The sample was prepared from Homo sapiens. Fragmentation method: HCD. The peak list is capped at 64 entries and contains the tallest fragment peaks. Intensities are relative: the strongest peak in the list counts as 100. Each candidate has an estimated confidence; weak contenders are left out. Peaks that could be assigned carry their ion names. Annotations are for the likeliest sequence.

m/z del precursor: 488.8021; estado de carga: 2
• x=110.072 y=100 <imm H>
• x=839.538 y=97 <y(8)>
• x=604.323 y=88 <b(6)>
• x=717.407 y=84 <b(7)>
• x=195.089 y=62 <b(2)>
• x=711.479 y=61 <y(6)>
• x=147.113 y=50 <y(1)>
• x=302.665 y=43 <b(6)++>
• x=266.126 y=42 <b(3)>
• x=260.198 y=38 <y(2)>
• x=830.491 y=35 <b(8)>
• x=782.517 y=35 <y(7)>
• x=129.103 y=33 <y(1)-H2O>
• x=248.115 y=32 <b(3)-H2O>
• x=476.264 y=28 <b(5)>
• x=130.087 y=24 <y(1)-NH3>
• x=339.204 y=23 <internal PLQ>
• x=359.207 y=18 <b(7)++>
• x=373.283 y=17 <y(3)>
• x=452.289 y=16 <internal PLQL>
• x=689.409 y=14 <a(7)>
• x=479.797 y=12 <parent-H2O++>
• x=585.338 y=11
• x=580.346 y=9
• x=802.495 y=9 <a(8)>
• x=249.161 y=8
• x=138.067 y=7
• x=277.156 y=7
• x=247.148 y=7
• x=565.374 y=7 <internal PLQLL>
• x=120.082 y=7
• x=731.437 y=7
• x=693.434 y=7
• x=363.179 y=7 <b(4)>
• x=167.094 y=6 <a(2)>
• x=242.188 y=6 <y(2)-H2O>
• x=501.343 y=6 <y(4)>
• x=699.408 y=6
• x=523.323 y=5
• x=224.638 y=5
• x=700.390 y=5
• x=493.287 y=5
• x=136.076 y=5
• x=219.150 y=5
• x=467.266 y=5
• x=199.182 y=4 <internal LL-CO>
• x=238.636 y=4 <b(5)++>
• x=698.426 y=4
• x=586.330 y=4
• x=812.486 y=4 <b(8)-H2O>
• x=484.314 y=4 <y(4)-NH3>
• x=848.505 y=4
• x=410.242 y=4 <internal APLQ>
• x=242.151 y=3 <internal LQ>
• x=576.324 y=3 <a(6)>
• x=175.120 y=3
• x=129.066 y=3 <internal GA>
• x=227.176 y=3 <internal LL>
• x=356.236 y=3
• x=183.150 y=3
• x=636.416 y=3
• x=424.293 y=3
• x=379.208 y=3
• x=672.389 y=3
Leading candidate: HGAPLQLLK
Reliability: 99%
Calculated mass: 975.5866 Da; Error: +3.2 ppm; Protein: Ribitol-5-phosphate xylosyltransferase 1 (RXYLT1, Q9Y2B1); Species: Homo sapiens; Residues whose order the peaks leave open: none